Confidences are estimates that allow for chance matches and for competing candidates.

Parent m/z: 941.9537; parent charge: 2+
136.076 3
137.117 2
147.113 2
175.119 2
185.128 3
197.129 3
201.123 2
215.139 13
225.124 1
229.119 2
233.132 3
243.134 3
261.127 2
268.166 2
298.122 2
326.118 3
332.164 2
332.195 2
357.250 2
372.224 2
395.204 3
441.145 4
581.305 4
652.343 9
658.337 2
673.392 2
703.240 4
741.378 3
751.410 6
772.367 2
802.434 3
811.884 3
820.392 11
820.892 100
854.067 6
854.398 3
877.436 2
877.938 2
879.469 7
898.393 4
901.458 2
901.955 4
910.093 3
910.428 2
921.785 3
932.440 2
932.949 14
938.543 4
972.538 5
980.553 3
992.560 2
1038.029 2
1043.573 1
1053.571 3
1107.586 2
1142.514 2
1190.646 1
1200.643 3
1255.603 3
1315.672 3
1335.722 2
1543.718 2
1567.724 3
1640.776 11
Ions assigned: y1 185.13; a2 215.14; b2-H2O 225.12; b2 243.13; internal PC(+125.05)-CO 298.12; internal PC(+125.05) 326.12; y2 332.20; internal K(+8.01)EE 395.20; internal PC(+125.05)D 441.15; y10++ 658.34; y5 673.39; internal PC(+125.05)DFD 703.24; y11++ 772.37; y6 802.43; y12-H2O++ 811.88; y12++ 820.89; y13++ 877.44; y13++ isotope 877.94; precursor-H2O++ 932.95; y7 938.54; y8 1053.57; y9 1200.64; y10 1315.67; y11 1543.72; y12 1640.78
Ranked matches:
  EIPC(+125.05)DFDK(+8.01)EELVFR(+10.01): 99%
Precursor mass error: -0.5 ppm | Bonds covered: 11 of 13 | From protein: LD21269p (Dmel\CG7182, Q9VSI1) | Neutral mass: 1881.893 Da

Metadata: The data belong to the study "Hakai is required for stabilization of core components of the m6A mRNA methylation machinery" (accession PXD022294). The sample originates from Drosophila melanogaster. Sample details: strain: S2R+; material: cells; silac mix: Hakai knockdown (heavy) vs lacZ control knockdown (light), forward. Digestion of the proteins employed trypsin. Instrument: Q Exactive Plus; fragmentation: HCD.